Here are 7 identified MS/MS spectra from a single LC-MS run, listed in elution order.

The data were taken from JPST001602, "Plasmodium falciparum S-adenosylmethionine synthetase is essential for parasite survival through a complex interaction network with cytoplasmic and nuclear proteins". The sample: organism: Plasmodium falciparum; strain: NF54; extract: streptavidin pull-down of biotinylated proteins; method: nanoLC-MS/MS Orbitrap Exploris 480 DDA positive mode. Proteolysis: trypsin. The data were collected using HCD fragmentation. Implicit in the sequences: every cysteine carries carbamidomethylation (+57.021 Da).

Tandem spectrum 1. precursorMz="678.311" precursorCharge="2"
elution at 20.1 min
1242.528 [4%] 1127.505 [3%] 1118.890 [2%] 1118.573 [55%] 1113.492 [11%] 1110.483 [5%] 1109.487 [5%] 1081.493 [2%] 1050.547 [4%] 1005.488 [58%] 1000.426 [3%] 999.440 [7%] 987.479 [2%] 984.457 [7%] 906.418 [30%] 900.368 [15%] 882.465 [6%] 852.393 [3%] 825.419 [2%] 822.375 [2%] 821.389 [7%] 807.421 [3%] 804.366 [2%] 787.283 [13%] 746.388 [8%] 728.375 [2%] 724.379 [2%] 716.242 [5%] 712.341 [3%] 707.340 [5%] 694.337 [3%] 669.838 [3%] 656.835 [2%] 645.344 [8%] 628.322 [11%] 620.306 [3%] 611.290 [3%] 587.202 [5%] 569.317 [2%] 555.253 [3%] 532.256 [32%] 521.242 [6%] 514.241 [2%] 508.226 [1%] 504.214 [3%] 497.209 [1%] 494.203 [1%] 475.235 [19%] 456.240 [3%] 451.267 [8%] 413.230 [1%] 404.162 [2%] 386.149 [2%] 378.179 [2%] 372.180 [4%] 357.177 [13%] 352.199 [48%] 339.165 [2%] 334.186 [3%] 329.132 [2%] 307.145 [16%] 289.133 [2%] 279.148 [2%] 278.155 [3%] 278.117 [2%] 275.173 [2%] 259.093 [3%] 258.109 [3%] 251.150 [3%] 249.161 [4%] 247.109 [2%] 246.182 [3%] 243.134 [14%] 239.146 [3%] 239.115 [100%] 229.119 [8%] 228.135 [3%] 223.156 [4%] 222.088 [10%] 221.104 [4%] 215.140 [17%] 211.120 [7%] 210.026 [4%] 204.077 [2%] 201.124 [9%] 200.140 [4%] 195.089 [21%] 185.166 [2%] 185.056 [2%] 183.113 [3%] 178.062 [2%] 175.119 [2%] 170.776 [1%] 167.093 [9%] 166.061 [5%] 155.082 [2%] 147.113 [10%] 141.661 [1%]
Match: IEEYNSVNEMK (fairly high, 90%)
Mods: none
Chemical formula: C57H90N14O22S
Bonds covered: 9 of 10
Assignments:
147.113 y1
215.140 a2
243.134 b2
278.155 y2
372.180 b3
504.214 y4-NH3
521.242 y4
620.306 y5
707.340 y6
804.366 y7-NH3
821.389 y7
984.457 y8
1113.492 y9
1242.528 y10
Another precursor seems to contribute: THIVCTLGPACK, charge 2, m/z 678.84; its peaks: b2 239.115, y2 307.145, b3 352.199, y3 378.179, b4 451.267, y4 475.235, y5 532.256, y6 645.344, y7 746.388, y8 906.418, y9 1005.488, b10 1050.547, y10 1118.573

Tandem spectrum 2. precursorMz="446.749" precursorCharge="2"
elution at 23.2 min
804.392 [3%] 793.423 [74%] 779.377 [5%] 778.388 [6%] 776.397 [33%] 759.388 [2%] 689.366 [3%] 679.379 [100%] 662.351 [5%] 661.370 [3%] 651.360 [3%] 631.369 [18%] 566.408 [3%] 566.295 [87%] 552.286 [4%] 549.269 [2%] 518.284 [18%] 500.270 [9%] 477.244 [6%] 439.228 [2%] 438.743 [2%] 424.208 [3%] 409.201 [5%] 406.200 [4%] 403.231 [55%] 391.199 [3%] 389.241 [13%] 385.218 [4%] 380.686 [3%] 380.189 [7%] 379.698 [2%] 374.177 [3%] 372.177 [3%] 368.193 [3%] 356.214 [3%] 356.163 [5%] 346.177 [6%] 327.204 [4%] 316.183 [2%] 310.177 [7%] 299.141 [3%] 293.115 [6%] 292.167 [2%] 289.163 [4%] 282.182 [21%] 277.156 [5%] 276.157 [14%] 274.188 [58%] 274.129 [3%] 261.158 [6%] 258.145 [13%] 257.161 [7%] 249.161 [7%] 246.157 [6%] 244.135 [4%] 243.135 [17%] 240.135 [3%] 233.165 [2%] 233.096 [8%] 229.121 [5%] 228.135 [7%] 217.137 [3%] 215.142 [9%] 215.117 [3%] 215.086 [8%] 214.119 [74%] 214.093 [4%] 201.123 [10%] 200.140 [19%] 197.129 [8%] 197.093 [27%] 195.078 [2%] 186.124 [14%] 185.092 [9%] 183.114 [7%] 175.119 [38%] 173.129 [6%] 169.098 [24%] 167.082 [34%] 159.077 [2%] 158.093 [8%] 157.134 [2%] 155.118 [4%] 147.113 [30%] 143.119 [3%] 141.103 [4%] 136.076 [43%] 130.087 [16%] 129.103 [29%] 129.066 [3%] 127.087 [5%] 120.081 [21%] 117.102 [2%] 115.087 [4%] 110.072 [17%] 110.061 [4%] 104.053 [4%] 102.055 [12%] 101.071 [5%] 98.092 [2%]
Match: VNLYEVR (high, 99%)
Mods: none
Chemical formula: C40H65N11O12
Bonds covered: 6 of 6
Assignments:
102.055 immonium E
136.076 immonium Y
158.093 y1-NH3
175.119 y1
186.124 a2
197.093 b2-NH3
200.140 NL-CO internal
201.123 EV-CO internal
214.119 b2
228.135 NL internal
229.121 EV internal
249.161 LY-CO internal
257.161 y2-NH3
274.188 y2
277.156 LY internal
293.115 YE internal
310.177 b3-NH3
327.204 b3
385.218 y3-H2O
391.199 NLY internal
403.231 y3
406.200 LYE internal
549.269 y4-NH3
566.295 y4
661.370 y5-H2O
662.351 y5-NH3
679.379 y5
776.397 y6-NH3
793.423 y6

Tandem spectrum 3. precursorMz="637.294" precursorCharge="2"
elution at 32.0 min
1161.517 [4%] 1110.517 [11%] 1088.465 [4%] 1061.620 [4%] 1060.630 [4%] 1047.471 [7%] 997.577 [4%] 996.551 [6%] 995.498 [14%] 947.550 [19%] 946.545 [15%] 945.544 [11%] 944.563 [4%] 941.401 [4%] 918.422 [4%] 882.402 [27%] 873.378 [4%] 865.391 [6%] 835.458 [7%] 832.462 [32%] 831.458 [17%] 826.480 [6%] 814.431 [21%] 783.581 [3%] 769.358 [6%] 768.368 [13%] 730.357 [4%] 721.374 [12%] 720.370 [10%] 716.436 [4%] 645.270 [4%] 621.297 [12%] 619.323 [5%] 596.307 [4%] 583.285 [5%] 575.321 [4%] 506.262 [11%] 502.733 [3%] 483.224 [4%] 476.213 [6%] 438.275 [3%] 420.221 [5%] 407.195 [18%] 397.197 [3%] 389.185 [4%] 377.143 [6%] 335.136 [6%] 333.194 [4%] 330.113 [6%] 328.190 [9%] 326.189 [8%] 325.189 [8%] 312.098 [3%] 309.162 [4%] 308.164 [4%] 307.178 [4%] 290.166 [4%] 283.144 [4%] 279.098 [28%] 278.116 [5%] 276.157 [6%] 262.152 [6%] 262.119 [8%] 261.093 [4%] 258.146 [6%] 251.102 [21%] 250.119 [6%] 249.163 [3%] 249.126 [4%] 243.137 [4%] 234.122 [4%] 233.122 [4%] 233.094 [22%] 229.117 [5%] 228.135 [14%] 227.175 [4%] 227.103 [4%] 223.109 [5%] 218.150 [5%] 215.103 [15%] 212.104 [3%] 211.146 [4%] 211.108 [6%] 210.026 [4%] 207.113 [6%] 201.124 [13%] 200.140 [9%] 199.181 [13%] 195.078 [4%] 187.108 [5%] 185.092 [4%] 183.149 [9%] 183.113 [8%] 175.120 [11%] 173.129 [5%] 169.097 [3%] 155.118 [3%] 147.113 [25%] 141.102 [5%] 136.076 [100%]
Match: YDINFDVMEK (high, 99%)
Mods: none
Chemical formula: C57H84N12O19S
Bonds covered: 9 of 9
Assignments:
136.076 immonium Y
147.113 y1
251.102 a2
258.146 y2-H2O
276.157 y2
279.098 b2
389.185 y3-H2O
407.195 y3
476.213 NFDV internal
506.262 y4
621.297 y5
768.368 y6
865.391 y7-NH3
882.402 y7
995.498 y8
1110.517 y9

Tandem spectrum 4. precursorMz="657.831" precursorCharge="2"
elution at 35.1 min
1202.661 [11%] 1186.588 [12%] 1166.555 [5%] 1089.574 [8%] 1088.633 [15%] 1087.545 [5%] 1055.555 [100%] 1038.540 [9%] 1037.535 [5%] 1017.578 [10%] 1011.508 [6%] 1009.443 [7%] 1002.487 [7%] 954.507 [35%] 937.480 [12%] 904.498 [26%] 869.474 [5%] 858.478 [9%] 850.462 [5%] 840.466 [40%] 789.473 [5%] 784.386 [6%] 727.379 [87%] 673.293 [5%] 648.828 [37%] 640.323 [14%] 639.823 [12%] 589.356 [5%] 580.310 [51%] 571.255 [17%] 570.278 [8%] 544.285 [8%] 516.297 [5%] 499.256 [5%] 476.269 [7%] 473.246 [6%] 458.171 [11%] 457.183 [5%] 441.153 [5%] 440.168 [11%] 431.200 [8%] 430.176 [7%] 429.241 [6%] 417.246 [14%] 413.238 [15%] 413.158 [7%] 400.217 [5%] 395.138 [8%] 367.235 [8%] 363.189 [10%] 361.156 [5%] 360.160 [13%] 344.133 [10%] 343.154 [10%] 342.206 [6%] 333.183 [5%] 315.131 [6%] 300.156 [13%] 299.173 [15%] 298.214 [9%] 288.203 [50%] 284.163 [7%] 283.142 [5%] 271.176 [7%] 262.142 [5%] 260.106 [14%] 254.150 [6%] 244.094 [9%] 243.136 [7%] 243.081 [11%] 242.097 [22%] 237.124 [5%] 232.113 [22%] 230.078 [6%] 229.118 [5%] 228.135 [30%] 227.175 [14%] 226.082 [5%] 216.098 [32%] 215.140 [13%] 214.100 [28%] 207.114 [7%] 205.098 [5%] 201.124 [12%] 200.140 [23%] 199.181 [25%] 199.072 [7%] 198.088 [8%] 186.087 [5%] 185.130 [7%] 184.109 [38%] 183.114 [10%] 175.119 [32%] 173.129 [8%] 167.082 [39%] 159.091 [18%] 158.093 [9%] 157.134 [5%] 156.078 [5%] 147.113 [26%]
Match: QMTNLFYELR (high, 99%)
Mods: none
Chemical formula: C59H91N15O17S
Bonds covered: 9 of 9
Assignments:
158.093 y1-NH3
175.119 y1
198.088 TN-H2O internal
200.140 NL-CO internal
215.140 EL-CO internal
216.098 TN internal
228.135 NL internal
232.113 a2
242.097 b2-H2O
243.081 b2-NH3
243.136 EL internal
260.106 b2
271.176 y2-NH3
288.203 y2
361.156 b3
400.217 y3-NH3
417.246 y3
457.183 b4-H2O
458.171 b4-NH3
571.255 b5-NH3
580.310 y4
648.828 precursor-H2O^2+
727.379 y5
840.466 y6
937.480 y7-NH3
954.507 y7
1009.443 b8-H2O
1037.535 y8-H2O
1055.555 y8
1186.588 y9

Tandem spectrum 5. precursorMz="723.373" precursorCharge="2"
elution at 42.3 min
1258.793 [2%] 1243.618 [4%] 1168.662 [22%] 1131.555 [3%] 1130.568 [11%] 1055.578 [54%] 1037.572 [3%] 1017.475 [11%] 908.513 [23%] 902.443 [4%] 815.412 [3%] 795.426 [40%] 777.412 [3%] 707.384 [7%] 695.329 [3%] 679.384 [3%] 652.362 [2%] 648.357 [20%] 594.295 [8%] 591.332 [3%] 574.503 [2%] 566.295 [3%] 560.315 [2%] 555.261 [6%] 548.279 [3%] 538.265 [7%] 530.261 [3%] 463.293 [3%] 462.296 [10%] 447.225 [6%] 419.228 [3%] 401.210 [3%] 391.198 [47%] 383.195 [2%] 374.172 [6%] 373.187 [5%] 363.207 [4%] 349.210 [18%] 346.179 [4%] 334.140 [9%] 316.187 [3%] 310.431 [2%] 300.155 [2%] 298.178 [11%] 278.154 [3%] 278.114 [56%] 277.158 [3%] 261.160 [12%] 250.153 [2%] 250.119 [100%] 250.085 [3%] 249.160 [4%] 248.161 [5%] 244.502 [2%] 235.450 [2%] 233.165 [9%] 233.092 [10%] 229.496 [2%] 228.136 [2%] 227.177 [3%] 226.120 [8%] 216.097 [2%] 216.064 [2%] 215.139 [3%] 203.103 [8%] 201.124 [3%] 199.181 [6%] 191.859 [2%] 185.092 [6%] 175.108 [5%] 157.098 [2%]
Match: TTILDSFINMYK (fairly high, 90%)
Mods: none
Chemical formula: C66H104N14O20S
Bonds covered: 6 of 11
Assignments:
175.108 a2
185.092 b2-H2O
203.103 b2
298.178 b3-H2O
316.187 b3
555.261 y4
815.412 y6
902.443 y7
1017.475 y8
1130.568 y9
Another precursor seems to contribute: NYIFIFGEITTK, charge 2, m/z 723.39; its peaks: y2 248.161, b2 278.114, y3 349.210, b3 391.198, y4 462.296, b4 538.265, y5 591.332, y6 648.357, y7 795.426, y8 908.513, y9 1055.578, y10 1168.662

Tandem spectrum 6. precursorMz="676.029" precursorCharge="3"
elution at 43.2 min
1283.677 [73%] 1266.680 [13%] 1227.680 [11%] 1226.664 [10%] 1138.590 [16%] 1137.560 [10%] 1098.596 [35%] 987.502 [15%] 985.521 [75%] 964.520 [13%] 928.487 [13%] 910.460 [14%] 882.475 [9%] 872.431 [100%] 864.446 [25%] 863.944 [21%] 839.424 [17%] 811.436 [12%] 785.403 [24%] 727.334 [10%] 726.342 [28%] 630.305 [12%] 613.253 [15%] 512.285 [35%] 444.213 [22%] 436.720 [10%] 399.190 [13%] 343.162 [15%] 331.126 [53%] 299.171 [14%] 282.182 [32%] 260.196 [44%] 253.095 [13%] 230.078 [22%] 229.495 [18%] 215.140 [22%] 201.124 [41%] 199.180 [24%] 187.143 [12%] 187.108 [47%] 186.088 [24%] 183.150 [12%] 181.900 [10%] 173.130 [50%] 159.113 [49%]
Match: VSLTNDIGQLLSCIHDIK (high, 99%)
Mods: only the fixed ones
Chemical formula: C87H148N24O29S
Bonds covered: 11 of 17
Assignments:
159.113 a2
173.130 SL-CO internal
186.088 GQ internal
187.108 b2
187.143 LT-CO internal
201.124 SL internal
215.140 LT internal
230.078 ND internal
253.095 HD internal
260.196 y2
282.182 b3-H2O
299.171 IGQ internal
331.126 TND internal
343.162 NDI internal
436.720 y7^2+
444.213 LTND internal
512.285 y4
630.305 b6
785.403 y6
863.944 y15^2+
864.446 y15^2+ isotope
872.431 y7
910.460 b9-H2O
928.487 b9
985.521 y8
1098.596 y9
1226.664 y10
1283.677 y11

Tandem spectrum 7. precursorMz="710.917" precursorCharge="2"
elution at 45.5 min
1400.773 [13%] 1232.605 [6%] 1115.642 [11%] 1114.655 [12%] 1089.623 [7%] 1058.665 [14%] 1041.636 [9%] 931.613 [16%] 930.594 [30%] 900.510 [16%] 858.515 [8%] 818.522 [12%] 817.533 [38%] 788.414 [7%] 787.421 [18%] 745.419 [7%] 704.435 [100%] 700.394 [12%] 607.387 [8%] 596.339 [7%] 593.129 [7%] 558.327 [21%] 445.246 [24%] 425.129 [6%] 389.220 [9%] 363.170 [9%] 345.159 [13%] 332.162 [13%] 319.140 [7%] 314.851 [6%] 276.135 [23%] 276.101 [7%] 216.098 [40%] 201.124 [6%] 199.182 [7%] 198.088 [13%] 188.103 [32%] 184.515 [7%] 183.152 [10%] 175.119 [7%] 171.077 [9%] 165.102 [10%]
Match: NTFQLIPSFLLK (high, 99%)
Mods: none
Chemical formula: C69H109N15O17
Bonds covered: 6 of 11
Assignments:
188.103 a2
198.088 b2-H2O
216.098 b2
276.135 FQ internal
332.162 PSF internal
345.159 b3-H2O
363.170 b3
389.220 FQL internal
445.246 IPSF internal
558.327 PSFLL internal
607.387 y5
704.435 y6
817.533 y7
930.594 y8
1041.636 y9-NH3
1058.665 y9